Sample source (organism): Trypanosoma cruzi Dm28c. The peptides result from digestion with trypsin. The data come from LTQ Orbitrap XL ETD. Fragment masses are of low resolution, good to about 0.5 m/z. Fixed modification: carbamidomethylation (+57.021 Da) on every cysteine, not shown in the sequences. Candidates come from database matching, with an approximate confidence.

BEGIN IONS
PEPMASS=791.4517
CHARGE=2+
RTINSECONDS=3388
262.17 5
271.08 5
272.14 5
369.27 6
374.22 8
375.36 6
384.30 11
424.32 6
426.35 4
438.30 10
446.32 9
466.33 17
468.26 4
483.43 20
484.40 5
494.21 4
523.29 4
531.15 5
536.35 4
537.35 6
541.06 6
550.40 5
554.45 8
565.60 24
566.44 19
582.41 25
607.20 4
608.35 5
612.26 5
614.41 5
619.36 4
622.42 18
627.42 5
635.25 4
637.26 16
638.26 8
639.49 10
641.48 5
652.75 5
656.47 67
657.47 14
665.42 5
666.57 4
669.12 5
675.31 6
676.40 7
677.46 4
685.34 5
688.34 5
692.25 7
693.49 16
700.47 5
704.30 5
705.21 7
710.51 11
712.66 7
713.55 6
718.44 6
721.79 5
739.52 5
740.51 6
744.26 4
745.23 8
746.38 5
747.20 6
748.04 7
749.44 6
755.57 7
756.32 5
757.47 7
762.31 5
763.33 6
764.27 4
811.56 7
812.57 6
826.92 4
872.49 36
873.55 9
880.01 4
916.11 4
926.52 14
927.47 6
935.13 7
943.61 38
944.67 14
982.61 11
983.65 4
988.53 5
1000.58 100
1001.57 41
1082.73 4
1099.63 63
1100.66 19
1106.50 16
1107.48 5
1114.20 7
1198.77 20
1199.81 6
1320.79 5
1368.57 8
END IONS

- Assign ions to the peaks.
  * 262.17 = y2
* 446.32 = y4
* 656.47 = y6
* 872.49 = y8
* 943.61 = y9
* 1000.58 = y10
* 1099.63 = y11
* 550.40 = y11++
* 1198.77 = y12
* 384.30 = b4
* 483.43 = b5
* 582.41 = b6
* 639.49 = b7
* 710.51 = b8
* 811.56 = b9
* 926.52 = b10
* 1320.79 = b14
* 982.61 = y10-H2O
* 1082.73 = y11-NH3
* 466.33 = b5-NH3
* 622.42 = b7-NH3
* 693.49 = b8-NH3
* 554.45 = a6
* 484.40 = b5 isotope
* 657.47 = y6 isotope
* 873.55 = y8 isotope
* 927.47 = b10 isotope
* 944.67 = y9 isotope
* 1001.57 = y10 isotope
* 1100.66 = y11 isotope
* 1199.81 = y12 isotope

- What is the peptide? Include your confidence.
  NVGLVVGATDPIALSR (confidence 99%)

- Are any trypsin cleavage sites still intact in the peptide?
  No missed sites.

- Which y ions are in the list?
  y2, y4, y6, y8, y9, y10, y11 and y12.